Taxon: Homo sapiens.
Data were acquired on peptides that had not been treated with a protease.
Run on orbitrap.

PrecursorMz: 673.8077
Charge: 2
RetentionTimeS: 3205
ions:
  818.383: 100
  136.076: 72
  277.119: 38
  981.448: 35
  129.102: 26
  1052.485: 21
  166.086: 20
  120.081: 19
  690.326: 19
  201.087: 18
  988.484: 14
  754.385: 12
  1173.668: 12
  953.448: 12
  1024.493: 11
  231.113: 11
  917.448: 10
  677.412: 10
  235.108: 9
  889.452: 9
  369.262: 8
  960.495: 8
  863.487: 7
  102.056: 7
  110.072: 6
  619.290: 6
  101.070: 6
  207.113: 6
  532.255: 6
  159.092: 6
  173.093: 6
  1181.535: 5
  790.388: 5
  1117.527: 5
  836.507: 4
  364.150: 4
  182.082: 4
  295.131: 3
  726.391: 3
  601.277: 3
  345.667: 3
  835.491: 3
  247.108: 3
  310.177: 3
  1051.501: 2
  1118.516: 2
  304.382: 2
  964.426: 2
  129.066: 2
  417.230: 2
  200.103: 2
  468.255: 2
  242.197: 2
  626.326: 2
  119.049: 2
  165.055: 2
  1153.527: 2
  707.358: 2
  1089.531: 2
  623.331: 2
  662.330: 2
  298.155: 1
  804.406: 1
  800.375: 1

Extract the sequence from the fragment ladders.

For the precursor at m/z 673.8077 in charge state 2+, the neutral mass is 1345.601 Da.

b fragments, read from the N-terminus, starting with one proton (1.007):
b? 417.230: +416.223 = a stretch of undetermined residues
b? 532.255: +115.025 = D
b? 619.290: +87.035 = S
b? 690.326: +71.036 = A
b? 818.383: +128.057 = Q
b? 981.448: +163.065 = Y
b? 1052.485: +71.037 = A
b? 1181.535: +129.050 = E
Last b ion to whole peptide (MH+, less water): 147.06 = F

Combined: <gap 416.223>DSAQYAEF. These steps give only the mass of each gap.

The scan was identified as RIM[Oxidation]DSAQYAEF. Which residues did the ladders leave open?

416.223 = RIM[Oxidation] (calculated 416.221)
The peptide's calculated mass is 1345.597 Da.

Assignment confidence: high
Interpreted peaks: b7 818.38, imm(Y) 136.08, y2-H2O 277.12, b8 981.45, b9 1052.49, y1 166.09, imm(F) 120.08, b6 690.33, internal AE 201.09, b9-CH4SO 988.48, b7-CH4SO 754.39, a8 953.45, a9 1024.49, b8-CH4SO 917.45, internal YA 235.11, imm(E) 102.06, b5 619.29, imm(Q) 101.07, internal YA-CO 207.11, b4 532.26, internal AE-CO 173.09, b10 1181.54, a7 790.39, b10-CH4SO 1117.53, internal YAE 364.15, y2 295.13, b5-H2O 601.28, b6++ 345.67, b8-NH3 964.43, b3 417.23, internal AQ 200.10, b4-CH4SO 468.26, a2 242.20, b6-CH4SO 626.33, a10 1153.53, a6 662.33, b7-H2O 800.38